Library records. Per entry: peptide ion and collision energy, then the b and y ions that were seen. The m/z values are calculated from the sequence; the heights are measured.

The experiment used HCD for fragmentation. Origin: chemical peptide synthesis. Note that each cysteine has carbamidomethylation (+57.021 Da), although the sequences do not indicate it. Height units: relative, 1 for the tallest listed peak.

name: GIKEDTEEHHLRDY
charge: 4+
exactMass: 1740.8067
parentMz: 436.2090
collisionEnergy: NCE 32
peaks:
171.113=0.210 b2
182.081=0.410 y1
214.629=0.020 b4^2+
235.122=0.020 y5^3+
272.142=0.040 b5^2+
280.809=0.020 y6^3+
297.108=0.050 y2
299.208=0.060 b3
322.666=0.040 b6^2+
352.180=0.780 y5^2+
400.520=0.080 y9^3+
420.709=0.940 y6^2+
428.250=0.130 b4
453.209=0.380 y3
485.230=0.520 y7^2+
524.574=0.920 y12^3+
543.277=0.390 b5
549.752=0.540 y8^2+
562.269=0.030 y13^3+
566.293=0.850 y4
600.276=0.380 y9^2+
644.325=0.070 b6
657.789=0.310 y10^2+
703.352=1.000 y5
722.310=0.440 y11^2+
786.358=0.030 y12^2+
840.411=0.140 y6
969.454=0.040 y7
1098.496=0.020 y8

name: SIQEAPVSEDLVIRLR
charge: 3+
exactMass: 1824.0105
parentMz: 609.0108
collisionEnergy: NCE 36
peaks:
175.119=0.170 y1
201.123=0.150 b2
288.203=0.050 y2
329.182=0.050 b3
385.274=0.230 y6^2+
442.787=0.090 y7^2+
444.304=0.010 y3
458.225=0.050 b4
550.825=0.280 y9^2+
557.388=0.020 y4
600.359=0.140 y10^2+
648.885=1.000 y11^2+
656.457=0.020 y5
684.404=0.530 y12^2+
748.925=0.360 y13^2+
769.541=0.150 y6
812.954=0.340 y14^2+
884.568=0.050 y7
1013.610=0.010 y8
1100.642=0.070 y9

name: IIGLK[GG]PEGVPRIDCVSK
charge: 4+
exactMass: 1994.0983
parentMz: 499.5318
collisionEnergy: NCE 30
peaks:
147.113=0.030 y1
227.175=0.090 b2
234.145=0.050 y2
284.197=0.040 b3
320.213=0.010 b5^2+
397.281=0.010 b4
452.903=0.130 y12^3+
487.758=0.060 y8^2+
493.244=0.020 y4
533.615=0.130 y13^3+
565.803=0.130 y10^2+
571.310=0.040 y14^3+
590.317=0.120 y15^3+
628.012=0.100 y16^3+
630.324=0.080 y11^2+
678.851=1.000 y12^2+
799.920=0.100 y13^2+
856.462=0.010 y14^2+
884.972=0.020 y15^2+
974.509=0.030 y8
1130.599=0.020 y10

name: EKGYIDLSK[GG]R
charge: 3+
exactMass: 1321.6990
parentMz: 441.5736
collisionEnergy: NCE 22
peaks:
175.119=0.060 y1
252.648=0.090 y3^2+
258.145=0.030 b2
309.190=0.270 y4^2+
366.704=0.150 y5^2+
410.216=0.040 b7^2+
417.257=0.200 y2
478.230=0.080 b4
504.289=1.000 y3
533.288=0.100 y8^2+
617.373=0.230 y4
706.341=0.550 b6
732.400=0.300 y5
819.425=0.040 b7

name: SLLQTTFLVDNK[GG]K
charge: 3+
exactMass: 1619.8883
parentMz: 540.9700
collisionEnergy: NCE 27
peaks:
147.113=0.040 y1
201.123=0.580 b2
309.664=0.020 y4^2+
314.207=0.110 b3
359.198=0.160 y5^2+
389.251=0.060 y2
415.740=0.080 y6^2+
442.266=0.040 b4
489.274=0.080 y7^2+
503.294=0.210 y3
539.798=0.020 y8^2+
543.314=0.030 b5
590.322=0.150 y9^2+
618.321=1.000 y4
644.361=0.060 b6
654.351=0.210 y10^2+
710.893=0.500 y11^2+
717.389=0.870 y5
791.430=0.120 b7
830.473=0.340 y6
904.514=0.060 b8
977.541=0.170 y7
1078.589=0.100 y8
1179.637=0.200 y9

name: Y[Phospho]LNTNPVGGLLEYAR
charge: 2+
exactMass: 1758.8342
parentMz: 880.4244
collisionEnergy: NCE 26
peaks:
175.119=0.030 y1
246.156=0.040 y2
357.121=0.080 b2
409.219=0.080 y3
471.164=0.060 b3
537.801=0.050 y10^2+
538.262=0.080 y4
572.212=0.120 b4
594.822=0.020 y11^2+
651.346=0.080 y5
686.255=0.110 b5
702.367=0.030 y13^2+
764.430=0.030 y6
783.307=0.010 b6
821.452=0.100 y7
878.473=0.350 y8
882.376=0.040 b7
939.397=0.010 b8
977.541=0.050 y9
1074.594=1.000 y10
1109.503=0.010 b10
1188.637=0.150 y11
1289.685=0.080 y12
1403.728=0.020 y13

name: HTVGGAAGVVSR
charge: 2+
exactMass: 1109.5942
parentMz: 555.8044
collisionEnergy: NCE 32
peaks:
175.119=0.100 y1
239.114=0.600 b2
262.151=0.020 y2
338.182=0.050 b3
361.219=0.020 y3
395.204=0.030 b4
517.309=0.040 y5
588.346=0.070 y6
659.383=0.040 y7
716.405=0.080 y8
750.389=0.030 b9
773.426=0.600 y9
872.495=1.000 y10
973.543=0.570 y11

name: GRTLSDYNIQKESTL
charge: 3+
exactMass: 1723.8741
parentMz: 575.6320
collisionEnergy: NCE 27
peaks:
132.102=0.530 y1
233.150=0.210 y2
397.196=0.120 b7^2+
409.735=0.120 y7^2+
428.262=0.090 b4
454.217=0.170 b8^2+
510.759=0.180 b9^2+
515.294=0.140 b5
548.288=0.050 y9^2+
577.319=0.410 y5
630.321=0.920 b6
703.357=0.190 b12^2+
705.378=0.690 y6
746.873=0.270 b13^2+
793.384=0.460 b7
797.397=0.200 b14^2+
818.462=0.250 y7
907.427=1.000 b8
932.505=0.120 y8
1020.511=0.230 b9
1148.569=0.220 b10

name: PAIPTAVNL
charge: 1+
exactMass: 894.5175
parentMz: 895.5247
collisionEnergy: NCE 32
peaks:
169.097=0.470 b2
246.145=0.160 y2
282.181=0.360 b3
345.213=0.060 y3
379.234=0.080 b4
517.298=0.020 y5
551.319=0.340 b6
614.351=1.000 y6
650.387=0.190 b7
727.435=0.100 y7
764.430=0.050 b8

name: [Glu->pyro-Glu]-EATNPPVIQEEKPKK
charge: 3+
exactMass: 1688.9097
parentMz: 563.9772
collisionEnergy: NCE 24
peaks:
183.076=0.010 b2
284.124=0.040 b3
398.167=0.070 b4
500.295=0.010 y8^2+
598.356=0.160 y10^2+
646.882=1.000 y11^2+
703.904=0.060 y12^2+

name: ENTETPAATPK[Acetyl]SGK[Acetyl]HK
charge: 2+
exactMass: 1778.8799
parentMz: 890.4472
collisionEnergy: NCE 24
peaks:
345.140=0.040 b3
474.183=0.030 b4
575.231=0.200 b5
603.336=0.270 y11^2+
653.859=0.200 y12^2+
743.321=0.040 b7
768.904=0.080 y14^2+
814.358=0.050 b8
865.489=0.430 y7
915.405=0.060 b9
966.537=0.240 y8
1037.574=0.160 y9
1108.611=0.050 y10
1205.664=1.000 y11
1306.711=0.180 y12
1435.754=0.040 y13

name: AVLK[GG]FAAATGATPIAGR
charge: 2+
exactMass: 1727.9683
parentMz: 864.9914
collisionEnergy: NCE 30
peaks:
171.113=0.120 b2
175.119=0.040 y1
232.140=0.070 y2
284.197=0.070 b3
303.178=0.080 y3
513.314=0.290 y5
526.335=0.150 b4
614.362=0.120 y6
673.403=0.120 b5
685.399=0.080 y7
723.397=0.130 y14^2+
742.421=0.360 y8
744.440=0.080 b6
779.939=0.080 y15^2+
815.477=0.080 b7
843.468=0.520 y9
886.515=0.050 b8
914.505=0.570 y10
985.543=0.660 y11
987.562=0.040 b9
1056.580=0.880 y12
1203.648=1.000 y13
1216.668=0.020 b12
1445.786=0.090 y14

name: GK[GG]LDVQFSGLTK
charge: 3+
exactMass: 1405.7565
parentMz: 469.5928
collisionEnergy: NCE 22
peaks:
147.113=0.020 y1
248.160=0.050 y2
253.153=0.030 y5^2+
264.642=0.040 b4^2+
314.177=0.170 b5^2+
326.687=0.110 y6^2+
361.245=0.020 y3
378.206=0.180 b6^2+
390.716=0.090 y7^2+
413.251=0.060 b3
418.266=0.160 y4
440.250=0.030 y8^2+
451.740=0.050 b7^2+
495.256=0.020 b8^2+
505.298=0.440 y5
528.278=0.290 b4
554.306=0.050 y10^2+
627.346=0.360 b5
652.366=1.000 y6
755.405=0.220 b6
780.425=0.150 y7
879.493=0.020 y8
902.473=0.010 b7